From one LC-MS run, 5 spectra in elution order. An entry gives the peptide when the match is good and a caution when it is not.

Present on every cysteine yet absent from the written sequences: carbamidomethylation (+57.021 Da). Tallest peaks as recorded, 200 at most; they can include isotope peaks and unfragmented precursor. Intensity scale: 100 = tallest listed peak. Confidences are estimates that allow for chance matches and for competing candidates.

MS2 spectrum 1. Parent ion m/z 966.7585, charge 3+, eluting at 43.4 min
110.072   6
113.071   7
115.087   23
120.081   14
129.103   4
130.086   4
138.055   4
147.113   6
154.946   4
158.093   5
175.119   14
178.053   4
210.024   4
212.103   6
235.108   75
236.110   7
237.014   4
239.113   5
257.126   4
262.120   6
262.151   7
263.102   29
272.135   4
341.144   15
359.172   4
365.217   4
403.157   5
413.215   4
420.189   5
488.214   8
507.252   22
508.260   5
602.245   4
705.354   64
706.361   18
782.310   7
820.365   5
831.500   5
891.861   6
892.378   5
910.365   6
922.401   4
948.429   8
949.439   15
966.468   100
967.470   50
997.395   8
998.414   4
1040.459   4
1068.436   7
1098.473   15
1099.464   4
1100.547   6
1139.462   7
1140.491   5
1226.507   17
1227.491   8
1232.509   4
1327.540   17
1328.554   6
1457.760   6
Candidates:
1. DFRN(+0.98)GLGNQLSSGSHTSAASQCDSASSR	0.35
2. DFRNGLGN(+0.98)QLSSGSHTSAASQCDSASSR	0.30
3. DFRNGLGNQ(+0.98)LSSGSHTSAASQCDSASSR	0.20
Positional isomers that this scan does not fully resolve.
Ions assigned (first sequence):
- imm. H, 110.072
- imm. F, 120.081
- y1-NH3, 158.093
- y1, 175.119
- a2, 235.108
- a2 M+1, 236.110
- HT internal, 239.113
- y2, 262.151
- b2, 263.102
- RN(+0.98) internal, 272.135
- LGNQ internal, 413.215
- y5, 507.252
- y5 M+1, 508.260
- y7, 782.310
- y18++, 891.861
- y8, 910.365
- y9, 997.395
- y10, 1068.436
- y11, 1139.462
- y12, 1226.507
- y13, 1327.540
- y13 M+1, 1328.554

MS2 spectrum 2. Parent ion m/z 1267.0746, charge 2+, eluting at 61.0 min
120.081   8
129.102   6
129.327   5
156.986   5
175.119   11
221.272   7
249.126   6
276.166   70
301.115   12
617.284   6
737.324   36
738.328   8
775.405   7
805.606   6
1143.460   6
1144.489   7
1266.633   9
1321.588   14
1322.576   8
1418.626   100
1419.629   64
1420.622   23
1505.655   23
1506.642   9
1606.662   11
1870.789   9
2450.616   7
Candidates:
1. FTEGNITYTSPPPQFDSCVDTR with an M+1 precursor	0.90
Ions assigned:
- imm. F, 120.081
- y1, 175.119
- b2, 249.126
- y2, 276.166
- EGN internal, 301.115
- y6, 737.324
- y6 M+1, 738.328
- y11, 1321.588
- y12, 1418.626
- y12 M+1, 1419.629
- y12 M+2, 1420.622
- y13, 1505.655
- y16, 1870.789

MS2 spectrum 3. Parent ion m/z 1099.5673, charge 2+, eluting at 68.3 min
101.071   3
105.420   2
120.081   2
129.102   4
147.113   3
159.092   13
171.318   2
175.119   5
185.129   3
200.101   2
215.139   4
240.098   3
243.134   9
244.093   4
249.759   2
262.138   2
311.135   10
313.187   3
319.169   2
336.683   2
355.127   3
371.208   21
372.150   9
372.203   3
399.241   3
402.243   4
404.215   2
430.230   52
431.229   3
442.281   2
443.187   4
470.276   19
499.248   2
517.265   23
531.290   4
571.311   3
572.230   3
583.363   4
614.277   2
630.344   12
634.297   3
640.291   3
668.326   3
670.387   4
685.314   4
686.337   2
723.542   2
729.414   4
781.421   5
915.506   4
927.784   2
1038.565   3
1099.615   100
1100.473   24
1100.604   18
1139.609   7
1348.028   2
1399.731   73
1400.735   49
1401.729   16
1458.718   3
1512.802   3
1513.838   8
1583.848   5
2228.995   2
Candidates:
1. LEDQQALPYTSAVLHEVQR with an M+1 precursor	0.90
Ions assigned:
- imm. Q, 101.071
- y1, 175.119
- a2, 215.139
- b2, 243.134
- QAL internal, 313.187
- DQQ internal, 372.150
- y3, 402.243
- DQQA internal, 443.187
- y4, 531.290
- b5, 614.277
- b6, 685.314
- y6, 781.421
- y9, 1038.565
- y10, 1139.609
- y12, 1399.731
- y12 M+1, 1400.735
- y12 M+2, 1401.729
- y13, 1512.802
- y14, 1583.848

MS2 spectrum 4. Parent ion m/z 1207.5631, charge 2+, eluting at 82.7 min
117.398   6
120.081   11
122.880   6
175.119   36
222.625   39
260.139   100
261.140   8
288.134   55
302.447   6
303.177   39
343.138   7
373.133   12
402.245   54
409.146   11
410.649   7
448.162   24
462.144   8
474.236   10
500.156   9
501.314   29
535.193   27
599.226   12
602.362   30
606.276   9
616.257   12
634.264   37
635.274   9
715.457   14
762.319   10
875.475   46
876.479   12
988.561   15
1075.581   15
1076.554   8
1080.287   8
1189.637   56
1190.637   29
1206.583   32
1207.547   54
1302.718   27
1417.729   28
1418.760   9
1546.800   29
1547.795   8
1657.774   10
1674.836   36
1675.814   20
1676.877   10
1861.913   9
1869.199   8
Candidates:
1. (+42.01)-M(+15.99)GFCSVQEDINSLCLTVVQR	0.99
Ions assigned:
- imm. F, 120.081
- y1, 175.119
- y2, 303.177
- QED internal, 373.133
- y3, 402.245
- SLCL internal, 474.236
- y4, 501.314
- y5, 602.362
- y7, 875.475
- y7 M+1, 876.479
- y8, 988.561
- y10, 1189.637
- y10 M+1, 1190.637
- y11, 1302.718
- y13, 1546.800
- y13 M+1, 1547.795
- y14, 1674.836

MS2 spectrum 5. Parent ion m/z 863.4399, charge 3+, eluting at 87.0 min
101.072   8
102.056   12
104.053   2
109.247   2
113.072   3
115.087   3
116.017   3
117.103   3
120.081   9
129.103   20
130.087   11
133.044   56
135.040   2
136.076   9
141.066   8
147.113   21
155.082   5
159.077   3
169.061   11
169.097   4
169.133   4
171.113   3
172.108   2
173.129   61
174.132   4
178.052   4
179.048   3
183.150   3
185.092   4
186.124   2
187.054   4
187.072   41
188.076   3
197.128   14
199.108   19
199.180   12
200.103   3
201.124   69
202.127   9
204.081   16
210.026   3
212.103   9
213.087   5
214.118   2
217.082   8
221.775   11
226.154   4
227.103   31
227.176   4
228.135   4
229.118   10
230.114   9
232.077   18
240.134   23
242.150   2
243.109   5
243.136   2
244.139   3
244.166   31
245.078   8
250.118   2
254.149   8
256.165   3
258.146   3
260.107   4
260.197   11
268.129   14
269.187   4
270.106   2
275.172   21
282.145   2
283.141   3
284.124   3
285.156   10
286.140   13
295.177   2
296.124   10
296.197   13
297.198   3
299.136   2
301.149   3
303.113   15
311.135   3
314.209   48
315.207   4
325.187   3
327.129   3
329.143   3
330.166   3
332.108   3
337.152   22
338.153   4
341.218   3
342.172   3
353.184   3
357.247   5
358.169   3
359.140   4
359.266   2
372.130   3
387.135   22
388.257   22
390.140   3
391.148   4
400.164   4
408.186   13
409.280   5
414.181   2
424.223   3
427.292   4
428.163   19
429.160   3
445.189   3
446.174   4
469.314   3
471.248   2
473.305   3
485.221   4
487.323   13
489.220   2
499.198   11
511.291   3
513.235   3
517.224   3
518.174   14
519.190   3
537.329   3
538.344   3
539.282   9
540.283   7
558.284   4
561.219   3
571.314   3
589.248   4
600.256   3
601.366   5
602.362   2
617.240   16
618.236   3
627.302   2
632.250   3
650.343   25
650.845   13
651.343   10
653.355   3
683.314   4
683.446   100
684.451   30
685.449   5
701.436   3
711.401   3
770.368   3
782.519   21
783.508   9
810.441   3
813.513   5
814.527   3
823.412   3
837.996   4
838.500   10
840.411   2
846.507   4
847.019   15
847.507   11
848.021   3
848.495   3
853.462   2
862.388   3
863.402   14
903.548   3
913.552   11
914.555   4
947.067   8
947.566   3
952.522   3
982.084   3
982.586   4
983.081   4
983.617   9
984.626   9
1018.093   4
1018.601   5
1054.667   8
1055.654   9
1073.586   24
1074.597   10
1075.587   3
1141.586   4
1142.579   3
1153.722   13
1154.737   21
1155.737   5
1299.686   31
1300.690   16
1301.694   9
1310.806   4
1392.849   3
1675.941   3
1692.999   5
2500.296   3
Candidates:
1. SILIDESTQATEPECMVPVVLGAK with an M+1 precursor	0.90
Ions assigned:
- imm. Q, 101.072
- imm. E, 102.056
- imm. M, 104.053
- y1-H2O, 129.103
- y1-NH3, 130.087
- imm. C(cam), 133.044
- y1, 147.113
- a2, 173.129
- a2 M+1, 174.132
- b2, 201.124
- b2 M+1, 202.127
- LGA internal, 242.150
- y5++, 244.166
- y3-NH3, 258.146
- y3, 275.172
- TQA-H2O internal, 283.141
- b3-H2O, 296.197
- b3-H2O M+1, 297.198
- TQA internal, 301.149
- b3, 314.209
- DES internal, 332.108
- VLGA internal, 341.218
- PEC internal, 387.135
- y4, 388.257
- CMV internal, 391.148
- b4-H2O, 409.280
- b4, 427.292
- LIDE internal, 471.248
- y5, 487.323
- PECM internal, 518.174
- PECMV internal, 617.240
- y12++, 650.343
- y12++ M+1, 650.845
- y12++ M+2, 651.343
- b6-H2O, 653.355
- y7, 683.446
- y7 M+1, 684.451
- y7 M+2, 685.449
- y8, 782.519
- y9, 913.552
- y9 M+1, 914.555
- y10, 1073.586
- y10 M+1, 1074.597
- b11-H2O, 1141.586
- b11-H2O M+1, 1142.579
- y12, 1299.686
- y12 M+1, 1300.690
- y12 M+2, 1301.694
- y23, 2500.296

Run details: The sample material stems from Homo sapiens. Experimental condition: material: colon tissue; method: LC-MS/MS, Q Exactive HF. Cleavage enzyme: trypsin. Ion dissociation was performed by HCD.